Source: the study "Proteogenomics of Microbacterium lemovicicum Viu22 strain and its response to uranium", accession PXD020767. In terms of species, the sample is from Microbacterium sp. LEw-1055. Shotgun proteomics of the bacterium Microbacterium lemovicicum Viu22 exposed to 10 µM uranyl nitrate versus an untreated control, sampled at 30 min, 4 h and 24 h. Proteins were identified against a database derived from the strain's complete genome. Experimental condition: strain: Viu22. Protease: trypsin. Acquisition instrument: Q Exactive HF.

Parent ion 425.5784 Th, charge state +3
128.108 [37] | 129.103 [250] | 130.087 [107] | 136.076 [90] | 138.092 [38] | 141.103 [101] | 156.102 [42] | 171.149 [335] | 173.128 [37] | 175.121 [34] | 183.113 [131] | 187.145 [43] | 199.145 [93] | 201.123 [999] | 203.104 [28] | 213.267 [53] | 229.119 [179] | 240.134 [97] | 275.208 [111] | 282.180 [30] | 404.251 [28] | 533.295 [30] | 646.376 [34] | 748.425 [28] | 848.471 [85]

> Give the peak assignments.
275.208 [y2 +KK]; 404.251 [y3 +E]; 533.295 [y4 +E]; 646.376 [y5 +L]; 848.471 [y7 +TT]; 229.119 [b2 +DL]; 129.103 [y1-H2O]; 130.087 [y1-NH3]; 201.123 [a2]; 171.149 [VV-CO internal]; 199.145 [VV internal]; 203.104 [TT internal]

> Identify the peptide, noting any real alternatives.
DLVVTTLEEKK
Conf.: 0.99